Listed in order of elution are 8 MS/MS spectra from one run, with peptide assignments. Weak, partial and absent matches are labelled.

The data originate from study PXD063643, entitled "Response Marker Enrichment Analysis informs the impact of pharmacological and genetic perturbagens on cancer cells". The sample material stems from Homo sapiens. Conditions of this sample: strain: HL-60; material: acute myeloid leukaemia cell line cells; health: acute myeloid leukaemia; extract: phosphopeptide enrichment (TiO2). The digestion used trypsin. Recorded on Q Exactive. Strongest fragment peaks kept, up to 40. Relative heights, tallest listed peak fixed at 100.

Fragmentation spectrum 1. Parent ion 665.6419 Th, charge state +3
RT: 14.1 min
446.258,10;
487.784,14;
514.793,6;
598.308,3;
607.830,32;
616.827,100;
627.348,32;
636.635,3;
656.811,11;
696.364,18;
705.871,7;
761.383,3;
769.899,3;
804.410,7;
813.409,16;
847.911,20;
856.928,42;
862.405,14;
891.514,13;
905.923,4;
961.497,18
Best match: SPSSESS[+79.9663]PQHPTPPARPR
Match confidence: 0.65
Next best: SPSSES[+79.9663]SPQHPTPPARPR (confidence 0.20)
Too few site-determining ions to place the modification firmly.
Organism: Homo sapiens
Peaks accounted for under the best match: 446.258: y8(2+), 514.793: y9(2+), 627.348: y11(2+), 636.635: y17(3+), 769.899: y14-98(2+), 813.409: y15-98(2+), 856.928: y16-98(2+), 862.405: y15(2+), 891.514: y8, 905.923: y16(2+)

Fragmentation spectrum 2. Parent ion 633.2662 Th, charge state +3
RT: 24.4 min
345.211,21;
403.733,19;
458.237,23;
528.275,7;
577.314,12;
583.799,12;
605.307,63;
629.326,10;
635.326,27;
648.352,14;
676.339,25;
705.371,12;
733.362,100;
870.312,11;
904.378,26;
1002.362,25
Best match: RAETFAGYDC[+57.0215]TNS[+79.9663]PTK
Match confidence: 0.90
Next best: RAETFAGYDC[+57.0215]T[+79.9663]NSPTK (confidence 0.05)
Too few site-determining ions to place the modification firmly.
Calculated mass: 1896.7713 Da
Organism: Homo sapiens
Residues whose order the peaks leave open: R1-T4, D9-S13, P14-K16
Peaks accounted for under the best match: 345.211: y3, 458.237: b4, 528.275: y5-98, 577.314: a5, 605.307: b5, 629.326: y6-98, 676.339: b6, 705.371: a7, 733.362: b7, 870.312: y7-17, 904.378: y8-98, 1002.362: y8

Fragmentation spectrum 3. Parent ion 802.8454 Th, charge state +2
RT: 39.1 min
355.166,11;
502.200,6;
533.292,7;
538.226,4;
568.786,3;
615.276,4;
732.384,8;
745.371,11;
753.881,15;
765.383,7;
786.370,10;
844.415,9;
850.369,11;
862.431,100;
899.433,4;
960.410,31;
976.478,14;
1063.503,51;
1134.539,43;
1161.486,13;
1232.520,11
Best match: DGSLASNPYS[+79.9663]GDLTK
Match confidence: 0.85
Next best: DGSLASNPYSGDLT[+79.9663]K (confidence 0.05)
Too few site-determining ions to place the modification firmly.
Calculated mass: 1603.6767 Da
Organism: Homo sapiens
Residues whose order the peaks leave open: D1-L4, S6-N7, P8-S10, G11-K15
Peaks accounted for under the best match: 355.166: b4-18, 533.292: y5, 765.383: y7-98, 862.431: y8-98, 960.410: y8, 976.478: y9-98, 1063.503: y10-98, 1134.539: y11-98, 1161.486: y10, 1232.520: y11

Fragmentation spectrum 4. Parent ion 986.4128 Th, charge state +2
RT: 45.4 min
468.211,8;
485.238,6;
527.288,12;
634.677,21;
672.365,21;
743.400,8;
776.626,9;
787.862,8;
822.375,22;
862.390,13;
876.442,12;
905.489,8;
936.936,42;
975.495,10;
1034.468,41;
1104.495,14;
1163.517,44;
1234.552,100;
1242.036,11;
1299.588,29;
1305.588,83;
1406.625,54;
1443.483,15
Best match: TES[+79.9663]PATAAETASEELDNR
Match confidence: 0.90
Calculated mass: 1970.8106 Da
Organism: Homo sapiens
Residues whose order the peaks leave open: T1-S3, P4-A5, T10-A11, S12-R18
Peaks accounted for: 468.211: b5-98, 787.862: y15(2+), 822.375: y16-98(2+), 862.390: y7, 1034.468: y9, 1163.517: y10, 1234.552: y11, 1305.588: y12, 1406.625: y13

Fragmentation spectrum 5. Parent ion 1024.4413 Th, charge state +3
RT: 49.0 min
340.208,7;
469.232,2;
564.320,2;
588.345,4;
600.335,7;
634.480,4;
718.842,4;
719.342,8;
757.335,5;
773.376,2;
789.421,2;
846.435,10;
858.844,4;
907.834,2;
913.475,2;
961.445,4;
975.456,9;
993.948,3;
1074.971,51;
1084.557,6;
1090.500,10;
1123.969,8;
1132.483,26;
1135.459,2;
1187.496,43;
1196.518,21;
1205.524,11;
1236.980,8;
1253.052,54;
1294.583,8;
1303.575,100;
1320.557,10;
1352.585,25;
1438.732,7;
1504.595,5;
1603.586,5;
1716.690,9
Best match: GGGPVTLQDYRLPDS[+79.9663]DDDEDEETAIQR
Match confidence: 0.99
Calculated mass: 3070.3041 Da
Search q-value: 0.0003
Organism: Homo sapiens
Residues whose order the peaks leave open: G1-V5, L7-D9, Y10-L12, P13-D16, T23-R27
Peaks accounted for: 469.232: b6, 564.320: b7-18, 588.345: y5, 846.435: y7, 858.844: y15-98(2+), 907.834: y15(2+), 961.445: y8, 1074.971: y18-98(2+), 1090.500: y9, 1123.969: y18(2+), 1132.483: y19-98(2+), 1187.496: y10-18, 1196.518: y20-98(2+), 1205.524: y10, 1236.980: y20-17(2+), 1253.052: y21-98(2+), 1303.575: y22-98(2+), 1320.557: y11, 1352.585: y22(2+), 1504.595: y13-98, 1716.690: y15-98

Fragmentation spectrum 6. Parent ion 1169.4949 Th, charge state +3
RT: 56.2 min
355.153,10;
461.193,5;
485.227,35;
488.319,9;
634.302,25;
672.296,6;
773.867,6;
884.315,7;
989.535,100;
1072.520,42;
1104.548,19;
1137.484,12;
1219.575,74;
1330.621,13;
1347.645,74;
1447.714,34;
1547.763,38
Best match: none found

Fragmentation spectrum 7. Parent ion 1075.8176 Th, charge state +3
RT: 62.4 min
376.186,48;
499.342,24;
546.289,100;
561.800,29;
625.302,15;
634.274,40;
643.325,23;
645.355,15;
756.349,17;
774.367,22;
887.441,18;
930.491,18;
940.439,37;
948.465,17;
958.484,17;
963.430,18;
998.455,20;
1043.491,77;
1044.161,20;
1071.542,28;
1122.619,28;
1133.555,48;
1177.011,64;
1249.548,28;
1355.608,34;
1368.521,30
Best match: FSLAHSMLAISGHLDS[+79.9663]DDDSGSGSLVGIDNK
Match confidence: 0.25
Next best: FSLAHSMLAIS[+79.9663]GHLDSDDDSGSGSLVGIDNK (confidence 0.20); FSLAHSMLAISGHLDSDDDSGS[+79.9663]GSLVGIDNK (confidence 0.15); FSLAHSMLAISGHLDSDDDS[+79.9663]GSGSLVGIDNK (confidence 0.15)
Too few site-determining ions to place the modification firmly.
Peaks accounted for under the best match: 376.186: y3, 546.289: y5, 625.302: b6-18, 643.325: b6, 645.355: y6, 756.349: b7-18, 774.367: b7, 887.441: b8, 930.491: a9, 940.439: b18-98(2+), 958.484: b9

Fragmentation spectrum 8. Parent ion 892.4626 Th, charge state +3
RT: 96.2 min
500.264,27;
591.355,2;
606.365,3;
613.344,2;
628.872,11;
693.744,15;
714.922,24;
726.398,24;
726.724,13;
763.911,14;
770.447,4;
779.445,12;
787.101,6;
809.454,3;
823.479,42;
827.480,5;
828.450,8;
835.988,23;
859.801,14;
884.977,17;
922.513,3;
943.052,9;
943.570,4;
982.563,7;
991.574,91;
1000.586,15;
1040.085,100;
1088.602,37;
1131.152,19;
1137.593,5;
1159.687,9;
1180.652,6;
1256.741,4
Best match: AFLS[+79.9663]PPTLLEGPLRLS[+79.9663]PLLPGGGGR
Match confidence: 0.90
Calculated mass: 2674.3649 Da
Organism: Homo sapiens
Residues whose order the peaks leave open: A1-L8, G11-S16, P17-L18, P20-R25
Peaks accounted for: 500.264: y6, 613.344: y7, 714.922: y15-98(2+), 726.398: y14-18(2+), 763.911: y15(2+), 779.445: y16-98(2+), 809.454: b8-98, 823.479: y9, 828.450: y16(2+), 835.988: y17-98(2+), 859.801: parent-98(3+), 884.977: y17(2+), 943.052: y19-98(2+), 991.574: y20-98(2+)